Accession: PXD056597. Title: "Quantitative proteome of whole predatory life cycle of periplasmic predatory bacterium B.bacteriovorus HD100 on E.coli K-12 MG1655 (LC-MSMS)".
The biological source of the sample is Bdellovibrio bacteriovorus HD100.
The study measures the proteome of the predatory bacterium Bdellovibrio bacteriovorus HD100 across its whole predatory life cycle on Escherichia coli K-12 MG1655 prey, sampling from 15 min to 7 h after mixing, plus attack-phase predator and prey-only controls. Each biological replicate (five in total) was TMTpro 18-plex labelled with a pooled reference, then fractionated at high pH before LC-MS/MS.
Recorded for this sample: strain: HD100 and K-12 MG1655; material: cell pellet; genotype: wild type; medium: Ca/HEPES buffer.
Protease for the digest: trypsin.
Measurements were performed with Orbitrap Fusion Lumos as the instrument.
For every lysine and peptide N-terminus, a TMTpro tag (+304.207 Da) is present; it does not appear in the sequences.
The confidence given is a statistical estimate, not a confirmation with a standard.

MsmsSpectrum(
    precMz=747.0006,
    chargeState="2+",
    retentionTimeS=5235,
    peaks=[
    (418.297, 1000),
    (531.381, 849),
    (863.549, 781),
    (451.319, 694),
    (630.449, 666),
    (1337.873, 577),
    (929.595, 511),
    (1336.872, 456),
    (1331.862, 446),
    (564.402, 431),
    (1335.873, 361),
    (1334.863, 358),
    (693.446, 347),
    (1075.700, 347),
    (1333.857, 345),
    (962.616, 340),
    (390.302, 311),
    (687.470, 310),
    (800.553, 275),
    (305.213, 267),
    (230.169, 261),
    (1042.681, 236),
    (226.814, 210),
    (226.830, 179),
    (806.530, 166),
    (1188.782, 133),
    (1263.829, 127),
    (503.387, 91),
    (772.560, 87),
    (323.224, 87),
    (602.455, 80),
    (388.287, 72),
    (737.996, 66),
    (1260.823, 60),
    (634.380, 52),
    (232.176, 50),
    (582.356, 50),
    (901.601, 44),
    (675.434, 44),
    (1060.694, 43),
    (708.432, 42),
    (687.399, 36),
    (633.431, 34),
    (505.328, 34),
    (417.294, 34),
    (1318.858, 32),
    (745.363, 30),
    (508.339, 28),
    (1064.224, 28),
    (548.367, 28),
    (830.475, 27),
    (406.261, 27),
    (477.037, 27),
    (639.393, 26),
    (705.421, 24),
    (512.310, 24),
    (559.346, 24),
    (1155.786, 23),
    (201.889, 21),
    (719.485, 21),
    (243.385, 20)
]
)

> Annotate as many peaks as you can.
intact tag: 305.213
a1+: 390.302
b1+: 418.297
y1+: 451.319
a2+: 503.387
b2+: 531.381
y2+: 564.402
a3+: 602.455
b3+: 630.449
y3-H2O+: 675.434
b4+: 687.470
y3+: 693.446
precursor-H2O++: 737.996
a5+: 772.560
b5+: 800.553
y4+: 806.530
y5+: 863.549
a6+: 901.601
b6+: 929.595
y6+: 962.616
b7+: 1042.681
y7+: 1075.700

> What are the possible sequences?
LLVGLELK
Probability: 99%

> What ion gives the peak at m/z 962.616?
m/z 962.616 is assigned as y6+, that is, the last 6 residues (VGLELK), charge 1+.

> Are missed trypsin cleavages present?
No site was missed.